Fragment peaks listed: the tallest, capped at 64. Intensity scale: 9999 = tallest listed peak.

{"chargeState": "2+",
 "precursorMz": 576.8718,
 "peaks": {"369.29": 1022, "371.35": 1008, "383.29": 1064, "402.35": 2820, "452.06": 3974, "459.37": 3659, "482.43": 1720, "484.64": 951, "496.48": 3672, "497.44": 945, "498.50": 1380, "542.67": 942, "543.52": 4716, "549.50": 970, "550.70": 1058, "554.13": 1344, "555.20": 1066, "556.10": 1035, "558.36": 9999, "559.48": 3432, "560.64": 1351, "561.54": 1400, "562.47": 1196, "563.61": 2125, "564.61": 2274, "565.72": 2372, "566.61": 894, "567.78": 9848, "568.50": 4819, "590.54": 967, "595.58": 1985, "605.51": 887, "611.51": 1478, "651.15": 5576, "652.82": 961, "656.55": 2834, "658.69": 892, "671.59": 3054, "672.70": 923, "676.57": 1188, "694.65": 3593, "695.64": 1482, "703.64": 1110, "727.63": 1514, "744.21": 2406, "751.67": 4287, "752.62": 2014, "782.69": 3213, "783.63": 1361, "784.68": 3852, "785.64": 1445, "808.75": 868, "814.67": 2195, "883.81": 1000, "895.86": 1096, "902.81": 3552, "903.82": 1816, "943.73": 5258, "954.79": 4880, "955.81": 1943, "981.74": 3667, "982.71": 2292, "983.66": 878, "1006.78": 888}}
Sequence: VVAVILVGGPTK
Chance of being right: 0.99
Monoisotopic mass: 1151.7278 Da
Mass error: +1.1 ppm
Bond coverage: 9 of 11
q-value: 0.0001
Interpreted peaks: b4 at 369.29, y4 at 402.35, y5 at 459.37, b5 at 482.43, y6 at 558.36, y6 iso1 at 559.48, precursor-H2O++ at 567.78, b6 at 595.58, y7 at 671.59, y7 iso1 at 672.70, b7-H2O at 676.57, b7 at 694.65, b7 iso1 at 695.64, b8 at 751.67, b8 iso1 at 752.62, y8 at 784.68, y8 iso1 at 785.64, b9 at 808.75, y9 at 883.81, y10 at 954.79, y10 iso1 at 955.81, b11 at 1006.78

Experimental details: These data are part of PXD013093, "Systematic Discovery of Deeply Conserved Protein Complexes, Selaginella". The analysed material came from Selaginella moellendorffii. Conditions of this sample: run type: fraction series; material: green tissue; extract: native protein extract, size exclusion chromatography; fraction: SEC fraction 20. Cleaved with trypsin. These spectra were measured on Orbitrap Fusion Lumos. Fragment masses are of low resolution, good to about 0.5 m/z.